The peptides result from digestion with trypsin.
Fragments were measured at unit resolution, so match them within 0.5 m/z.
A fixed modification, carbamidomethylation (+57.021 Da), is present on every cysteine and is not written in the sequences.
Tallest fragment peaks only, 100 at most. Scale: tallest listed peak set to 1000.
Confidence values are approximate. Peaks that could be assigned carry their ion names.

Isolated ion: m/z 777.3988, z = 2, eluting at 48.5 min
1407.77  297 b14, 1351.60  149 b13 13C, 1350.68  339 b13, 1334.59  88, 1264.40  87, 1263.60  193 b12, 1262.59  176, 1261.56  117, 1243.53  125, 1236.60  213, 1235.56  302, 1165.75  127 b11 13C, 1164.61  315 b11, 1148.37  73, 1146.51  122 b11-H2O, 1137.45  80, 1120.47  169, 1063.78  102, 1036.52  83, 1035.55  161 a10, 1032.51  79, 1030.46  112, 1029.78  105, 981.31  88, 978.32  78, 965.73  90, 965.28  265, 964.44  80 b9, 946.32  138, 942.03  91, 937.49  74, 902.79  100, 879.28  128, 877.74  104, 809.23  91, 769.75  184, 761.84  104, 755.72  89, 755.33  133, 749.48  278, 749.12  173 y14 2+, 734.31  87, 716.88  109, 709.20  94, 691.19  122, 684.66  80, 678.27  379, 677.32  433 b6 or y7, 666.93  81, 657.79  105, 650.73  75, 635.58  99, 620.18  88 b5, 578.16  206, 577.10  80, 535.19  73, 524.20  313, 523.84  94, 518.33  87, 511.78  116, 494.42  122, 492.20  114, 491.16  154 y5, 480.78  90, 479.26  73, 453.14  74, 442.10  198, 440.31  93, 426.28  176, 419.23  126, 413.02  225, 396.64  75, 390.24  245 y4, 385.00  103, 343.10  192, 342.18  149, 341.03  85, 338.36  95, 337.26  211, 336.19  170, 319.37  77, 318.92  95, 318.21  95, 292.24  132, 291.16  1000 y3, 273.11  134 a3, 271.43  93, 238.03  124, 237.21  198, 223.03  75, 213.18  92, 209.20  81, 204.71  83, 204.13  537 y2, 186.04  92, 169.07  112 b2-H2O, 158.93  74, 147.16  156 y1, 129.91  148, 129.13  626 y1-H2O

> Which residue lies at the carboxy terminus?
Lysine (K)

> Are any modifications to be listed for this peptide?
No.

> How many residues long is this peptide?
Length: 15 residues.

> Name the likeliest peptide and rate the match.
GENYRGTVSVTVSGK
Conf.: high

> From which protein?
Plasminogen (Plg, P20918), residues 280 to 294.

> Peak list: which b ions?
b5, b9, b11, b12, b13 and b14.